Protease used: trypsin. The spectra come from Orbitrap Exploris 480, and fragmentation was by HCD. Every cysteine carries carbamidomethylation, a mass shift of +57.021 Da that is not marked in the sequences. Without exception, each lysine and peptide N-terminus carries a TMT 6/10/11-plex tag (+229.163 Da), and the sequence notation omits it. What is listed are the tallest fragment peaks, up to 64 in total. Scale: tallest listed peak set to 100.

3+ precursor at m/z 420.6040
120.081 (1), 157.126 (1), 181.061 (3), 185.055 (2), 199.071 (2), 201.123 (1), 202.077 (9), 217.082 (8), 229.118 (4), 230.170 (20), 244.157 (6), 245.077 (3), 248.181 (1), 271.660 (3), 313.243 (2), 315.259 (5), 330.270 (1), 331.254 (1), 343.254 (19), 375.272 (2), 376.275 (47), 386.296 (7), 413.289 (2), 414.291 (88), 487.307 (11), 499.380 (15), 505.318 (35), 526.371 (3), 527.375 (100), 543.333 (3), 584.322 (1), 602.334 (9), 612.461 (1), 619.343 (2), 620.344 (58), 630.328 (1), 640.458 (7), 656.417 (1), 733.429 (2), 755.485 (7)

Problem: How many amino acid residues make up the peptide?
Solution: 7 residues in total.

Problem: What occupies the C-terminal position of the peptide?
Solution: Lysine, i.e. K.

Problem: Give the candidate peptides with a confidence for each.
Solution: LALIDEK (fairly confident) / IALLDEK (doubtful)

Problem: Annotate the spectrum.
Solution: 201.12 = internal ID-28, 217.08 = internal DE-28, 229.12 = internal ID, 230.17 = intact tag, 244.16 = y2-18^2, 245.08 = internal DE, 315.26 = a1, 343.25 = b1, 376.28 = y1, 386.30 = a2, 414.29 = b2, 487.31 = y2-18, 499.38 = a3, 505.32 = y2, 527.38 = b3, 602.33 = y3-18, 612.46 = a4, 620.34 = y3, 640.46 = b4, 733.43 = y4, 755.49 = b5